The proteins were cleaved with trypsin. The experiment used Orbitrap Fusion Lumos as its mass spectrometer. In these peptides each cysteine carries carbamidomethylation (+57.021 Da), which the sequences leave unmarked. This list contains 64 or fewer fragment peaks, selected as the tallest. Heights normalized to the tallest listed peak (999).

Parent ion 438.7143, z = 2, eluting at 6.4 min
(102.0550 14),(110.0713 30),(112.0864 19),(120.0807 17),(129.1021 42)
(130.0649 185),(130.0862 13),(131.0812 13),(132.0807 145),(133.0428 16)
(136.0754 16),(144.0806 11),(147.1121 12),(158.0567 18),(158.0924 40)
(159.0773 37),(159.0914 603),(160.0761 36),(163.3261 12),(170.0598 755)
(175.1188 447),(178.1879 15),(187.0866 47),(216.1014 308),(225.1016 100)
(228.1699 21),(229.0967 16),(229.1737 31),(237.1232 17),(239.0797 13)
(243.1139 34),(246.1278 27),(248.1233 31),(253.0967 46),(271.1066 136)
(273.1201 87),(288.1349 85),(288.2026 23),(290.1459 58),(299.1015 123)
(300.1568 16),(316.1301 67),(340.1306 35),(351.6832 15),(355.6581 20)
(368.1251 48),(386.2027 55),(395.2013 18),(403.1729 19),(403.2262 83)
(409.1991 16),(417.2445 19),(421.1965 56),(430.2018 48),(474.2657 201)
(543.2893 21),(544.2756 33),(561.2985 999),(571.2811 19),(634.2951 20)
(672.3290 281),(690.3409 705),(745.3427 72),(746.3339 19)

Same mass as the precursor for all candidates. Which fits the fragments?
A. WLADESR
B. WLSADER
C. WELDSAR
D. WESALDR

Answer: D

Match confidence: secure
Marked peaks:
* 102.0550 = immonium E
* 112.0864 = immonium R-NH3
* 131.0812 = internal-SA-CO
* 158.0924 = y1-NH3
* 159.0773 = internal-SA
* 159.0914 = immonium W
* 175.1188 = y1
* 273.1201 = y2-NH3
* 288.1349 = a2
* 290.1459 = y2
* 300.1568 = internal-ALD
* 316.1301 = b2
* 386.2027 = y3-NH3
* 403.2262 = y3
* 430.2018 = precursor-NH3^2+
* 474.2657 = y4
* 543.2893 = y5-H2O
* 544.2756 = y5-NH3
* 561.2985 = y5
* 672.3290 = y6-H2O
* 690.3409 = y6